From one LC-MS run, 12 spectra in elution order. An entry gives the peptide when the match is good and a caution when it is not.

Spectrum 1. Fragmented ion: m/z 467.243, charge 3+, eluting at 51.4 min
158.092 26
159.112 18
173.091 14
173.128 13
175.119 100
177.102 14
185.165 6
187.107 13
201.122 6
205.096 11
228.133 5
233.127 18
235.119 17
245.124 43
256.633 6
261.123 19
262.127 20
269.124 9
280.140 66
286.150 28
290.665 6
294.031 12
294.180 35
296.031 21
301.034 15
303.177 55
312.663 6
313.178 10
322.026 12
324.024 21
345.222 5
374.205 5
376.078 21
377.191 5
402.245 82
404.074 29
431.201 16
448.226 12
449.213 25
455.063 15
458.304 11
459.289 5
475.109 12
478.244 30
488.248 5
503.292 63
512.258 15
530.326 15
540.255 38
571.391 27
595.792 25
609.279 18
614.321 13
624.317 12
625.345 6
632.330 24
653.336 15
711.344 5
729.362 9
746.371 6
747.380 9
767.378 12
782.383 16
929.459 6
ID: AAHPYLNETVQR selected as M+1 (confident)
Elemental formula: C61H95N19O19 | Monoisotopic mass: 1397.7052 Da | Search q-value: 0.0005 | Protein: YgjP-like metallopeptidase domain-containing protein (SPO3899, Q5LPW3)
Peak labels: 158.092 = y1-NH3, 173.128 = internal TV-CO, 175.119 = y1, 201.122 = internal TV, 228.133 = internal LN, 233.127 = internal PY-CO, 235.119 = internal HP, 261.123 = internal PY, 262.127 = b3-H2O, 280.140 = b3, 286.150 = y2-NH3, 303.177 = y2, 374.205 = internal PYL, 377.191 = b4, 402.245 = y3, 488.248 = internal PYLN, 503.292 = y4, 512.258 = a5, 540.255 = b5, 614.321 = y5-H2O, 625.345 = a6, 632.330 = y5, 653.336 = b6, 746.371 = y6, 747.380 = y6 13C, 767.378 = b7

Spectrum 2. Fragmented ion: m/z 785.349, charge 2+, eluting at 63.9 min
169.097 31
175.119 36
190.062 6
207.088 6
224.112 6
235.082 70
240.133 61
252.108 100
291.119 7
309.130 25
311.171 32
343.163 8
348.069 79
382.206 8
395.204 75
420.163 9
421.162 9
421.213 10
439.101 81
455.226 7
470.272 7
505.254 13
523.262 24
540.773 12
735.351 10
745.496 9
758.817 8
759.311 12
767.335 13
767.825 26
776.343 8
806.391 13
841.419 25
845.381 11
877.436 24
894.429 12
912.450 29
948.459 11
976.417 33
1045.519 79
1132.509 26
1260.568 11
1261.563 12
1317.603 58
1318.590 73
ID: NHGQGVMTYADGYR selected as M+1 (confident)
Elemental formula: C66H97N21O22S | Monoisotopic mass: 1567.6838 Da | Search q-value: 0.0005 | Protein: MORN repeat protein (SPO0425, Q5LWB7)
Peak labels: 175.119 = y1, 224.112 = a2, 235.082 = b2-NH3, 252.108 = b2, 291.119 = b3-H2O, 309.130 = b3, 395.204 = y3, 420.163 = b4-NH3, 776.343 = p-NH3²⁺, 845.381 = y7, 976.417 = y8, 1132.509 = y10, 1260.568 = y11, 1261.563 = y11 13C, 1317.603 = y12

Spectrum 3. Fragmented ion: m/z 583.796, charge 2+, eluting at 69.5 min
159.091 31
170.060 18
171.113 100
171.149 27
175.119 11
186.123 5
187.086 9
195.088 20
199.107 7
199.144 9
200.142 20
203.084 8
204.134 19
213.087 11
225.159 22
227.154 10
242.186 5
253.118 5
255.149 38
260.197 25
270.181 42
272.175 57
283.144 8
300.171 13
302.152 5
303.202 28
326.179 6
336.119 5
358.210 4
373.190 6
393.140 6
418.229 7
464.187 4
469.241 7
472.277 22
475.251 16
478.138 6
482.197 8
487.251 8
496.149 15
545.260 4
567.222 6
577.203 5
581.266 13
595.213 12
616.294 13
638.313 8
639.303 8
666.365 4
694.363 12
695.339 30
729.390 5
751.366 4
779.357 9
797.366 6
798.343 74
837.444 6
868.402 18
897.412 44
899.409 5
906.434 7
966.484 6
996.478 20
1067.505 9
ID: VAVVCGYGDVGK (confident)
Elemental formula: C51H83N13O16S | Monoisotopic mass: 1165.5801 Da | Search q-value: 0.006 | Protein: Adenosylhomocysteinase (ahcY, Q5LLR0)
Peak labels: 171.113 = b2, 171.149 = internal VV-CO, 186.123 = y2-H2O, 199.144 = internal VV, 203.084 = internal VC, 204.134 = y2, 242.186 = a3, 270.181 = b3, 302.152 = internal VVC, 303.202 = y3, 336.119 = internal YGD, 373.190 = internal AVVC, 393.140 = internal GYGD, 418.229 = y4, 475.251 = y5, 638.313 = y6, 695.339 = y7, 798.343 = y8, 897.412 = y9, 996.478 = y10

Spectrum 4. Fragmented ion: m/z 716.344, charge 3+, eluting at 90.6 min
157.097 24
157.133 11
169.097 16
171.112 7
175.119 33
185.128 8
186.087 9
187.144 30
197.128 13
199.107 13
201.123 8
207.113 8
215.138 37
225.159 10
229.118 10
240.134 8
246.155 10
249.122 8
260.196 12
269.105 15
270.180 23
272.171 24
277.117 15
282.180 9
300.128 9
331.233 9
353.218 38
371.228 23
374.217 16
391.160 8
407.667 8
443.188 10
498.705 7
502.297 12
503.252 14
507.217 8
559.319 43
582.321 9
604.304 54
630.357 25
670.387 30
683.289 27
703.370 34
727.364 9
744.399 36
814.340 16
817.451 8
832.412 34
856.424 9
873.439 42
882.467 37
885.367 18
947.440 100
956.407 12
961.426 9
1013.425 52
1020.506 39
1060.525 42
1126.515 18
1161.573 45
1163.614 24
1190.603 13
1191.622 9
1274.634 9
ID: MHGQTQMAAGLFENAGGNALK selected as M+1 (confident)
Elemental formula: C90H144N28O29S2 | Monoisotopic mass: 2145.0095 Da | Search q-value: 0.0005 | Protein: CENP-V/GFA domain-containing protein (SPO3769, Q5LLZ5)
Peak labels: 186.087 = internal AGG, 260.196 = y2, 269.105 = b2, 300.128 = internal NAGG, 331.233 = y3, 391.160 = internal FEN, 407.667 = b7²⁺, 443.188 = b8²⁺, 498.705 = b10-NH3²⁺, 502.297 = y5, 507.217 = b10²⁺, 559.319 = y6, 630.357 = y7, 683.289 = b6, 727.364 = y8-NH3, 744.399 = y8, 814.340 = b7, 856.424 = y9-NH3, 873.439 = y9, 885.367 = b8, 956.407 = b9, 1013.425 = b10, 1020.506 = y10, 1126.515 = b11, 1190.603 = y12

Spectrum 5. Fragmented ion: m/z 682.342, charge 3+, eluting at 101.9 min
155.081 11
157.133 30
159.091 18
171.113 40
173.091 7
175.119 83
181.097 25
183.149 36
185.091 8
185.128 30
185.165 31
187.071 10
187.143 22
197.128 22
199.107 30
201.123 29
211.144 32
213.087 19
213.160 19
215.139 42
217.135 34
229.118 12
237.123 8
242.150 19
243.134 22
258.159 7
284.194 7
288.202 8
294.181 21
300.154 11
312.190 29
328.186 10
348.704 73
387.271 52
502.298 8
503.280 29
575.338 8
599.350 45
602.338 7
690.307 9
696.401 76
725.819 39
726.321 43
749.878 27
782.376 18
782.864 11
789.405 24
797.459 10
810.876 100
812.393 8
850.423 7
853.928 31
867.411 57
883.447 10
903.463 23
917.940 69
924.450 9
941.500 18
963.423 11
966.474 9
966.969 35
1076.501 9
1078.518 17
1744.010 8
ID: LPTLGIAGDEDGSTPPDLVR + a sodium ion in place of a proton (+21.982 Da) (site open) (fairly confident)
Protein: 3-oxoadipate enol-lactone hydrolase (catD, Q5LKE7)
Peak labels: 157.133 = internal IA-CO, 171.113 = internal LG, 175.119 = y1, 181.097 = internal PT-H2O, 183.149 = a2, 185.091 = internal PD-CO, 185.128 = internal IA, 185.165 = internal LV-CO, 187.143 = internal TL-CO, 197.128 = internal TL-H2O, 199.107 = internal PT, 201.123 = internal DL-CO, 211.144 = b2, 213.087 = internal PD, 213.160 = internal LV, 215.139 = internal TL, 229.118 = internal DL, 242.150 = internal GIA, 284.194 = a3, 294.181 = b3-H2O, 312.190 = b3, 328.186 = internal DLV, 348.704 = y6²⁺, 387.271 = y3, 502.298 = y4, 599.350 = y5, 690.307 = y13²⁺, 696.401 = y6, 725.819 = y14²⁺, 726.321 = y14²⁺ 13C, 782.376 = y15²⁺, 797.459 = y7, 810.876 = y16²⁺, 867.411 = y17²⁺, 917.940 = y18²⁺, 941.500 = y9, 966.474 = y19²⁺, 1078.518 = y10

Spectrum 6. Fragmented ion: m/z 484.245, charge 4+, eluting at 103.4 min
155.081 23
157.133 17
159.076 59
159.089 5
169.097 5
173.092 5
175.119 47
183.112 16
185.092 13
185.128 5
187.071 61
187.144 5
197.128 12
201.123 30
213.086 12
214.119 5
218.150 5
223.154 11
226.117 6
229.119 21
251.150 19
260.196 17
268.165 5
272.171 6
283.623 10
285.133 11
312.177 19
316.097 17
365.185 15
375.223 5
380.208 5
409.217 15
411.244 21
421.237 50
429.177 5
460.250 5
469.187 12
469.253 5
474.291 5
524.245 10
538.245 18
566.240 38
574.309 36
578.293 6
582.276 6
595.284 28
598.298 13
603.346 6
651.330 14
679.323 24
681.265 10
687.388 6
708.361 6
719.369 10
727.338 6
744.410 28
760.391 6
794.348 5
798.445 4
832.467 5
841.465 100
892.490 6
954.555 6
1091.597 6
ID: ELDPDC(cam)IHLPGIYVHR (confident)
Elemental formula: C86H132N24O25S | Monoisotopic mass: 1932.9516 Da | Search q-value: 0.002 | Protein: 3-oxoadipate CoA-succinyl transferase, alpha subunit (dxnG, Q5LNX1)
Peak labels: 175.119 = y1, 268.165 = internal LPG, 312.177 = y2, 411.244 = y3, 421.237 = y7²⁺, 538.245 = b9-H2O²⁺, 574.309 = y4, 687.388 = y5, 744.410 = y6, 841.465 = y7, 954.555 = y8, 1091.597 = y9

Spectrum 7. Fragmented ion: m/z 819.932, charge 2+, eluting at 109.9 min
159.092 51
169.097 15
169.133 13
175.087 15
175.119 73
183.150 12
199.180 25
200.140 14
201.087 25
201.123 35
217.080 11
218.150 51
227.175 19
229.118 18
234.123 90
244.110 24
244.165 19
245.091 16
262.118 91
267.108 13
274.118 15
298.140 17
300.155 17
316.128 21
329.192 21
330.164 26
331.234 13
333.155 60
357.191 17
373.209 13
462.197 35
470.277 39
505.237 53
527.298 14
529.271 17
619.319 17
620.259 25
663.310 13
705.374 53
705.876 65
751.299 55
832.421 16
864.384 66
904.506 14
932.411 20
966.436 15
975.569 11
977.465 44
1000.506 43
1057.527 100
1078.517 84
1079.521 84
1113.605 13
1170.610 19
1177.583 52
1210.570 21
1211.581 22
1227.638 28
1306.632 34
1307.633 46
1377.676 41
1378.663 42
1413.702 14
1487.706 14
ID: IDPAEHAIESMLIAK selected as M+1 (leaning)
Peak labels: 200.140 = y2-H2O, 201.123 = a2, 218.150 = y2, 229.118 = b2, 331.234 = y3, 663.310 = b6, 705.374 = y13²⁺, 705.876 = y13²⁺ 13C, 904.506 = y8, 1307.633 = b12

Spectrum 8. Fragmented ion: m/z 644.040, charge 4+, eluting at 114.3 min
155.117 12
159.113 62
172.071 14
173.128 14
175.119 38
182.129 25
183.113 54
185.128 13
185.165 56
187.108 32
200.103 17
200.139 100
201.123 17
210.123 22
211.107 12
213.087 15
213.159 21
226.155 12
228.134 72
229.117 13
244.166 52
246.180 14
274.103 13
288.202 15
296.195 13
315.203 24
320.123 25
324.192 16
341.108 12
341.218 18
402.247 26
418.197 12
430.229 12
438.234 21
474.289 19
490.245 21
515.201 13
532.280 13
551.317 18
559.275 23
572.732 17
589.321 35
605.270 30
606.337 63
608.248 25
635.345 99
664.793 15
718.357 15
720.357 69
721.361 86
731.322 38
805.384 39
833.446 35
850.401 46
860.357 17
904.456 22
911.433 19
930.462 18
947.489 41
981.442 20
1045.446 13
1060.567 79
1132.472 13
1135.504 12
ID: VIDGFMAQTGDVANGDMEDGFNIR selected as M+1 (tentative); alternatively VIDGFMAQTGDVAN(deam)GDMEDGFNIR (tentative)
Protein: Peptidyl-prolyl cis-trans isomerase (SPO2234, Q5LR95)
Peak labels for the first candidate: 175.119 = y1, 185.165 = a2, 213.159 = b2, 274.103 = internal TGD, 288.202 = y2, 320.123 = internal DGF, 402.247 = y3, 532.280 = b5, 606.337 = y5, 721.361 = y6, 850.401 = y7, 981.442 = y8, 1135.504 = b11

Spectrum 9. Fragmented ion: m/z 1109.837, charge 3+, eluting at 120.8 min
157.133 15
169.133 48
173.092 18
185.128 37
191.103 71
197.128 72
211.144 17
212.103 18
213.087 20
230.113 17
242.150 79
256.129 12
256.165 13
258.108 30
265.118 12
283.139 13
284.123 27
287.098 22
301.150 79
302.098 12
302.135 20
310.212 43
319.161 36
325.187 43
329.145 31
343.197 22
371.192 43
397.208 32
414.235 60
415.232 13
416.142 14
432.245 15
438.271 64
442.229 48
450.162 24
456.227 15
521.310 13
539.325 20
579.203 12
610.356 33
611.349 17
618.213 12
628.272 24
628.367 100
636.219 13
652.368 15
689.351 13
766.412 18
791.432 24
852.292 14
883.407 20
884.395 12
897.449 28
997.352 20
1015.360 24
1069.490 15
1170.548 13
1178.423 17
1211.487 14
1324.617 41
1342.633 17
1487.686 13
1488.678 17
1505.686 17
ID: LAADAPLNM(ox)GDTATYYGGGDEGYTDYPVLQTA selected as M+1 (tentative); alternatively LAADAPLNMGDTATYYGGGDEGYTDYP(ox)VLQTA selected as M+1 (doubtful)
Protein: NADH-dependent flavin oxidoreductase, Oye family (SPO2615, Q5LQ81)
Peak labels for the first candidate: 157.133 = a2, 173.092 = y2-H2O, 185.128 = b2, 191.103 = y2, 256.165 = b3, 258.108 = internal AAD, 284.123 = internal DAP, 287.098 = internal GGGD, 301.150 = y3-H2O, 302.098 = internal GDE, 302.135 = y3-NH3, 310.212 = internal PVL, 319.161 = y3, 325.187 = internal PLN, 329.145 = internal AADA, 343.197 = a4, 371.192 = b4, 397.208 = internal DAPL, 414.235 = y4-H2O, 432.245 = y4, 438.271 = internal PVLQ, 442.229 = b5, 610.356 = y6-H2O, 628.367 = y6, 652.368 = b7, 766.412 = b8, 791.432 = y7

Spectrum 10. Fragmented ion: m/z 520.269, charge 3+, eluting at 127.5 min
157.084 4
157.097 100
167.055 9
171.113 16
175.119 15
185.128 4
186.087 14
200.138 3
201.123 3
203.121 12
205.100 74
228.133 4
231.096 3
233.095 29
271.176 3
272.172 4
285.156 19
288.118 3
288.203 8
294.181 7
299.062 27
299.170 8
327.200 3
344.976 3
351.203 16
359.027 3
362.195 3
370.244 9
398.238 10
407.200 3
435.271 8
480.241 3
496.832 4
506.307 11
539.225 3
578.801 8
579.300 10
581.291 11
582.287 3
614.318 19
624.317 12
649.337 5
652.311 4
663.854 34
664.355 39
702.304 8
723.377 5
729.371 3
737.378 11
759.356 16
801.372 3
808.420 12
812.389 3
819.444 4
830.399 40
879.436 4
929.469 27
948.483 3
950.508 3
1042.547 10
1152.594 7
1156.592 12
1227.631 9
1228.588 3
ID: unidentified

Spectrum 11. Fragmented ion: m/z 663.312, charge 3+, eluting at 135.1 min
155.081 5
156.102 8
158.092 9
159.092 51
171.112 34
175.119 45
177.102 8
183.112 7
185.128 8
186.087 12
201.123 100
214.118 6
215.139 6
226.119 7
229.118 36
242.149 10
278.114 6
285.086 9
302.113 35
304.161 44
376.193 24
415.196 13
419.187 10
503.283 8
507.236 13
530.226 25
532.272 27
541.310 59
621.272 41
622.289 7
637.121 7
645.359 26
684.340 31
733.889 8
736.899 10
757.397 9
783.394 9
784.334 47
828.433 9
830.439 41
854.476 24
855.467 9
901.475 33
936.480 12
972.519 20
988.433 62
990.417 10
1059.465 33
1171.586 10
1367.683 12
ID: DIWDIANVAGFYNMSNR selected as M+2 (confident)
Elemental formula: C88H128N24O27S | Monoisotopic mass: 1984.9101 Da | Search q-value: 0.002 | Protein: Alkylhydroperoxidase AhpD family core domain protein (SPO3757, Q5LM06)
Peak labels: 158.092 = y1-NH3, 159.092 = Imm-W, 171.112 = internal VA, 175.119 = y1, 185.128 = internal IA, 186.087 = internal AN, 201.123 = a2, 214.118 = internal NV, 229.118 = b2, 278.114 = internal YN, 302.113 = internal WD, 376.193 = y3, 415.196 = b3, 507.236 = y4, 530.226 = b4, 621.272 = y5, 784.334 = y6, 988.433 = y8, 1059.465 = y9

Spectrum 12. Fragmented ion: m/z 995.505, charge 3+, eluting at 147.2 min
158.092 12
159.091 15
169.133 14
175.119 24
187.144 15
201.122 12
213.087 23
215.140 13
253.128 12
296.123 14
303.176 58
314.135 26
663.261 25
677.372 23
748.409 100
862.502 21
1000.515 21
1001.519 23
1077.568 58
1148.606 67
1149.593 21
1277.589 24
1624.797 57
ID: TLVQGAIMEGLVM(ox)PDTYADTLAQFVGAR selected as M+1 (leaning); alternatively TLVQGAIM(ox)EGLVMPDTYADTLAQFVGAR selected as M+1 (doubtful)
Protein: PpiC domain-containing protein (SPO2145, Q5LRI3)
Peak labels for the first candidate: 158.092 = y1-NH3, 175.119 = y1, 187.144 = a2, 213.087 = internal PD, 215.140 = b2, 296.123 = internal PDT-H2O, 303.176 = y3, 314.135 = internal PDT, 663.261 = internal PDTYAD, 677.372 = y6, 748.409 = y7, 1000.515 = b10, 1001.519 = b10 13C, 1077.568 = y10, 1148.606 = y11, 1624.797 = y15

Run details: Organisms in this study: Alteromonas macleodii and Ruegeria pomeroyi DSS-3. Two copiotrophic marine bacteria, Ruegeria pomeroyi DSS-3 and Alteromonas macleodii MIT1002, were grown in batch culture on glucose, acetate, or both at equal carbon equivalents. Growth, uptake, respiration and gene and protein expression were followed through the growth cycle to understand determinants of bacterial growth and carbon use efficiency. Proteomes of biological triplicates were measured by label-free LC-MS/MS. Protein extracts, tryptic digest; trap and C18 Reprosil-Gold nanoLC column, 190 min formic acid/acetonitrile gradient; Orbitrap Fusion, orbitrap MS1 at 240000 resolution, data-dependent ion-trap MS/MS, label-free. The sample: strain: DSS-3; material: cells; medium: acetate. Protein digestion was performed with trypsin. Instrument: Orbitrap Fusion.